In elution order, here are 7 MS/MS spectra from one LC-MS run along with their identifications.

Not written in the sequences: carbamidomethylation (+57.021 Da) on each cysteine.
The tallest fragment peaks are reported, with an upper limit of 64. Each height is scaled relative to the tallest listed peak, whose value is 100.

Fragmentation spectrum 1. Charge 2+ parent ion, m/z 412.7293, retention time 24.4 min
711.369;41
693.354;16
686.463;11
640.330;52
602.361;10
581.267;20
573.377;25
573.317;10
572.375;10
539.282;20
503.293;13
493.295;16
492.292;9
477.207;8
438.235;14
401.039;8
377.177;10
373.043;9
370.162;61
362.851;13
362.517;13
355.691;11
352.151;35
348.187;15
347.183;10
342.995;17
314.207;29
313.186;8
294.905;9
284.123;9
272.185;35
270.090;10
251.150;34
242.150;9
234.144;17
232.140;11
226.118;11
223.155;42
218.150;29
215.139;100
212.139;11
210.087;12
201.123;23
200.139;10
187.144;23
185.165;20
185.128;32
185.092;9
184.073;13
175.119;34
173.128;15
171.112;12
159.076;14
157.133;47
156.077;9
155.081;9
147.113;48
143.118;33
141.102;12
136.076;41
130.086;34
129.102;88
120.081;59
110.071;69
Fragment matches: imm. F (120.081) | y1-H2O (129.102) | y1-NH3 (130.086) | y1 (147.113) | a2 (157.133) | b2 (185.128) | y2 (234.144) | y7-H2O^2 (347.183) | y4 (438.235) | y5 (539.282) | y6 (640.330) | y7-H2O (693.354) | y7 (711.369)
Top hit: IATTGFSK
P(correct): 99%
Molecular formula: C37H61N9O12
Precursor error: +0.1 ppm
Source protein: Coronin (A0A0F7SSY7)
Protein positions: 251-258
Observed mass: 823.444 Da

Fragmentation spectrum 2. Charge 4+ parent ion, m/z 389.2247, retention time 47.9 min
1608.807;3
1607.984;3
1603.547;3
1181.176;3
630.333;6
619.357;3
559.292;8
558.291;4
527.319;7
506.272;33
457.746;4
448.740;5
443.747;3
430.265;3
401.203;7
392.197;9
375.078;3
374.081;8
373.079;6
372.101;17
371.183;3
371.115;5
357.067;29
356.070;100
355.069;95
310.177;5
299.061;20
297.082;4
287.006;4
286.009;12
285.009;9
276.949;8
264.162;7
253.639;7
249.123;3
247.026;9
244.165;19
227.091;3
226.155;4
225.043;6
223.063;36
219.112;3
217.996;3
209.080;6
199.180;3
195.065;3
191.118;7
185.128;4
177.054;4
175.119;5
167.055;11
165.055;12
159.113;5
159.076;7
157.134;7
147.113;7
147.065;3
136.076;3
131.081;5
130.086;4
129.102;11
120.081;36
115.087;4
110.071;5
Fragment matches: imm. H (110.071) | y1-H2O (129.102) | y1-NH3 (130.086) | y1 (147.113) | a2 (157.134) | b2 (185.128) | y2-H2O (226.155) | y2 (244.165) | y5^2 (264.162) | b8-H2O^2 (392.197) | b8^2 (401.203) | y4 (430.265) | b9-H2O^2 (448.740) | b9^2 (457.746) | y5 (527.319)
Top hit: LAGTHHPSLIPSVPK
P(correct): 90%
Molecular formula: C71H116N20O19
Precursor error: -1.8 ppm
Source protein: Translation initiation factor 5 (EIF-5) (A0A0F7SYM7)
Protein positions: 350-364
Observed mass: 1552.870 Da

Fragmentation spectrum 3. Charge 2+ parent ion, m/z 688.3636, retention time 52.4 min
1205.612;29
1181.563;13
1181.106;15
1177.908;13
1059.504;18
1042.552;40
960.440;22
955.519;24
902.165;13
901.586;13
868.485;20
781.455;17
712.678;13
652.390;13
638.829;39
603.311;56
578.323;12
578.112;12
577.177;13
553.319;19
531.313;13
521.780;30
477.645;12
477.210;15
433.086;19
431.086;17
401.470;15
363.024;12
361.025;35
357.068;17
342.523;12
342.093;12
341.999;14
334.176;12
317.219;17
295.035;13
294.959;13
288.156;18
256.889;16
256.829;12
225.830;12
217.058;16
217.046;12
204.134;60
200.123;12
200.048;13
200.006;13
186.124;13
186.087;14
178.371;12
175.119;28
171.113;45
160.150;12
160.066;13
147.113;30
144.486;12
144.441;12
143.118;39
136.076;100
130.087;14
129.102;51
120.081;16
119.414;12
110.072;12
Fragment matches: imm. H (110.072) | y1-H2O (129.102) | y1-NH3 (130.087) | imm. Y (136.076) | a2 (143.118) | y1 (147.113) | b2 (171.113) | y2-H2O (186.124) | y2 (204.134) | y3 (317.219) | b3 (334.176) | y10^2 (521.780) | y5 (531.313) | y11^2 (603.311) | y12^2 (638.829) | y7 (781.455) | y8 (868.485) | y9 (955.519) | b9 (960.440) | y10 (1042.552) | b10 (1059.504) | y11 (1205.612)
Top hit: VAYSSSHLDVLGK
P(correct): 99%
Molecular formula: C61H98N16O20
Precursor error: -1.2 ppm
Source protein: Puromycin-sensitive aminopeptidase and related aminopeptidases (A0A0F7SL58)
Protein positions: 776-788
Observed mass: 1374.713 Da

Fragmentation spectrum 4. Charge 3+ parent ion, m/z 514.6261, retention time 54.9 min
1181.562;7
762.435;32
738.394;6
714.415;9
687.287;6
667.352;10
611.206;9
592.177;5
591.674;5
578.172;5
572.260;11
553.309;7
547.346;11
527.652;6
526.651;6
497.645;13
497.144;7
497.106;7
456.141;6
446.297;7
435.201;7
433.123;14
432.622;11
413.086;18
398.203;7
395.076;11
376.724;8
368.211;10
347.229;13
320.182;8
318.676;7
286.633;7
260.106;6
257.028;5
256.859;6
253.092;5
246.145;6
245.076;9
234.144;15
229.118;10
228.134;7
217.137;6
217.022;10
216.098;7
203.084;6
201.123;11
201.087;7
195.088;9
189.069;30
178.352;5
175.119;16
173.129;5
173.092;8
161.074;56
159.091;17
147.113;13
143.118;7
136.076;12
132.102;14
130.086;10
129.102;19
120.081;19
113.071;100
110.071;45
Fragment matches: y1-H2O (129.102) | y1-NH3 (130.086) | y1 (147.113) | y2 (234.144) | y3 (347.229) | y4 (446.297) | y5 (547.346) | b5 (667.352) | y12^2 (714.415) | y7 (762.435)
Top hit: NPK(gg)NVLSQTVLSK
P(correct): 90%
Molecular formula: C66H116N20O22
Precursor error: -0.5 ppm
Source protein: Cysteine proteinase 1, mitochondrial (A0A0F7SLI2)
Protein positions: 57-69
Observed mass: 1540.856 Da

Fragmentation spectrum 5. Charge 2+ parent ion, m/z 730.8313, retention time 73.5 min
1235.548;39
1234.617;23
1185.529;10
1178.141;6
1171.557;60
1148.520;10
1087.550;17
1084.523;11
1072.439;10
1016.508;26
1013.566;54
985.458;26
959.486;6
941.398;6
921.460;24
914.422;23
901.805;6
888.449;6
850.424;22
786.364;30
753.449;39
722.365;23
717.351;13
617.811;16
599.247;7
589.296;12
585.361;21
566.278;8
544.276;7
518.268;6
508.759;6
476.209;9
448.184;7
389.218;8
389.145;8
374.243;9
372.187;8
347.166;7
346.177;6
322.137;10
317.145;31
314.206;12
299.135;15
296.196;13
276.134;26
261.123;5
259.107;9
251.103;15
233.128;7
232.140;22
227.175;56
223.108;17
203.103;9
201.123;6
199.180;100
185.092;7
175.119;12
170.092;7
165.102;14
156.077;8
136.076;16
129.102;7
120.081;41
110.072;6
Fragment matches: imm. F (120.081) | y1-H2O (129.102) | imm. Y (136.076) | b2-NH3 (259.107) | b2 (276.134) | b3-NH3 (372.187) | b3 (389.218) | y4 (599.247) | y7 (941.398) | y8 (1072.439)
Top hit: FQIMNEVCYEK
P(correct): 90%
Molecular formula: C64H97N15O20S2
Precursor error: +0.3 ppm
Source protein: RNA helicase (A0A0F7SVN7)
Protein positions: 733-743
Observed mass: 1459.648 Da

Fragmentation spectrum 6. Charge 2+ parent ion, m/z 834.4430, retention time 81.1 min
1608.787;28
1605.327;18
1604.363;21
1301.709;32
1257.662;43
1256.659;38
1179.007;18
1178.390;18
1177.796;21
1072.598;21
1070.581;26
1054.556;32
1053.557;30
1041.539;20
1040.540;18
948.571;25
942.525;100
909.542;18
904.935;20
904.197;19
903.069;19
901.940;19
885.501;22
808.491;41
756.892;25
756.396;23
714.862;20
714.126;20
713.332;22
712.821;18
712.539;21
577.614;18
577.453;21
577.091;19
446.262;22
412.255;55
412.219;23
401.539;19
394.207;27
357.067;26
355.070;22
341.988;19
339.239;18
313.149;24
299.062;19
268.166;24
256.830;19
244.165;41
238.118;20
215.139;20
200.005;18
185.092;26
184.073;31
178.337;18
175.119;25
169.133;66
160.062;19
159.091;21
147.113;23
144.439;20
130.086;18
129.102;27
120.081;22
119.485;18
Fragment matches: a2 (129.102) | y1-NH3 (130.086) | y1 (147.113) | imm. W (159.091) | int. GPSA (313.149) | b5-H2O (394.207) | b5 (412.219) | y4 (446.262) | y14^2 (756.396) | y14^2+i (756.892) | y8 (885.501) | y9 (942.525) | y10-NH3 (1053.557) | y10-NH3+i (1054.556) | y10 (1070.581) | y11 (1256.659) | y11+i (1257.662)
Top hit: VGPSAWQGPQTIDALK
P(correct): 90%
Molecular formula: C75H118N20O23
Precursor error: +2.1 ppm
Source protein: Ferrochelatase (A0A0F7SFW2)
Protein positions: 276-291
Observed mass: 1666.871 Da

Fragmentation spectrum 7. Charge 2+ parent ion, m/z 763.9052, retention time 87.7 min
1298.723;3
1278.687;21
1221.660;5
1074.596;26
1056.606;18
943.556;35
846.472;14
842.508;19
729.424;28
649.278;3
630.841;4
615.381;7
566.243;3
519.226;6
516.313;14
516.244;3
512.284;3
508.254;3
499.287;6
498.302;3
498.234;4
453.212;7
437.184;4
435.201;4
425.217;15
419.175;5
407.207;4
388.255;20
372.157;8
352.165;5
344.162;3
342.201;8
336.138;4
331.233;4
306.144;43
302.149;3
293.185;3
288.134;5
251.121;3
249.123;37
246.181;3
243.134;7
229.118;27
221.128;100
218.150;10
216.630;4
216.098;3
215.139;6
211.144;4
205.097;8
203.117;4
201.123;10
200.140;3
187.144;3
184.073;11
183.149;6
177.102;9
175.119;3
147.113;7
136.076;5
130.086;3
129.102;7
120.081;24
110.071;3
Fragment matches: imm. F (120.081) | y1-H2O (129.102) | y1-NH3 (130.086) | y1 (147.113) | int. FG-CO (177.102) | int. TI-CO (187.144) | y2-H2O (200.140) | y2-NH3 (201.123) | int. FG (205.097) | int. TI (215.139) | y2 (218.150) | a2 (221.128) | b2 (249.123) | b3-H2O (288.134) | b3 (306.144) | y3 (331.233) | int. GFM (336.138) | int. FGF (352.165) | y4 (388.255) | a4 (425.217) | b4-H2O (435.201) | int. GFMT (437.184) | b4 (453.212) | y5-NH3 (499.287) | y5 (516.313) | b5-H2O (566.243) | y6 (615.381) | y12-H2O^2 (630.841) | y7 (729.424) | y8 (842.508) | y9 (943.556) | y10 (1074.596) | y11 (1221.660) | y12 (1278.687)
Top hit: TFGFMTINVQGLAK
P(correct): 99%
Molecular formula: C70H111N17O19S
Precursor error: -0.3 ppm
Source protein: Glycoside hydrolase, superfamily (A0A0F7SU86)
Protein positions: 441-454
Observed mass: 1525.796 Da

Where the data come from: The sample analysed here came from Phaffia rhodozyma. Conditions of this sample: strain: CBS 6938; material: cells; time: 12 h culture; extract: K-ε-GG ubiquitin remnant peptide enrichment. Peptides were generated by digestion with trypsin. Peptides were fragmented with HCD and the spectra were recorded on Q Exactive HF-X.